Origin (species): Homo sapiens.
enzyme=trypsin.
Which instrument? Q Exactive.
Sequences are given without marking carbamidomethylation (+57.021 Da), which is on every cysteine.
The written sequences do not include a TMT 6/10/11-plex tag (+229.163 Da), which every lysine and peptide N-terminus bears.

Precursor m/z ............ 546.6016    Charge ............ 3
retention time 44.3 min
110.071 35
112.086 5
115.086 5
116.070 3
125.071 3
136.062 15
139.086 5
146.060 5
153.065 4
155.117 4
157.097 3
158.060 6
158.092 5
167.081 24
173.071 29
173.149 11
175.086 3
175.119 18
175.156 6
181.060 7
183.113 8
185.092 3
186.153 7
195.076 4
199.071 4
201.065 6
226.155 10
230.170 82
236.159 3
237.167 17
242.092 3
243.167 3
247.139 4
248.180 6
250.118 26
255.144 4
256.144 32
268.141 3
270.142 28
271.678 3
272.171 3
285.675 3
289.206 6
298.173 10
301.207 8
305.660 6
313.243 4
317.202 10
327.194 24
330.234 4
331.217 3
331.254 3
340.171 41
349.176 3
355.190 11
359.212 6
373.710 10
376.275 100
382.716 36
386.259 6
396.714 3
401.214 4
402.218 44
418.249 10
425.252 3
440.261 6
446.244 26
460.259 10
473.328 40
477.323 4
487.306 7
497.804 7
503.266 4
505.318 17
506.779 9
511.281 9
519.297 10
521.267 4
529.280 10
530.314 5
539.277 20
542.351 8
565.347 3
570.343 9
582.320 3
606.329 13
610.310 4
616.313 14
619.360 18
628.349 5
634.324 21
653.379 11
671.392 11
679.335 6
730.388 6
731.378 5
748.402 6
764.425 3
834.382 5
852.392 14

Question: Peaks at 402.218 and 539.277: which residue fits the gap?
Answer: Spacing 137.059 -> histidine (H), residue mass 137.059.

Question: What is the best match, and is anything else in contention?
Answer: GDHAS[+79.9663]LENEK - near certain, 99%

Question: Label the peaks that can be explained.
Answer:
immonium H 110.07
cleaved tag 230.17
b3++ 270.14
b4++ 305.66
b5-H3PO4++ 340.17
y1 376.28
b6-H3PO4++ 396.71
b2 402.22
y2-H2O 487.31
y2 505.32
a3 511.28
b3-H2O 521.27
b3 539.28
a4 582.32
b4 610.31
y3 619.36
b5-H3PO4 679.34
y4-H2O 730.39
y4-NH3 731.38
y4 748.40

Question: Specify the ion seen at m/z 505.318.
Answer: The peak at m/z 505.318 is y2: the last 2 residues (EK), charge 1+.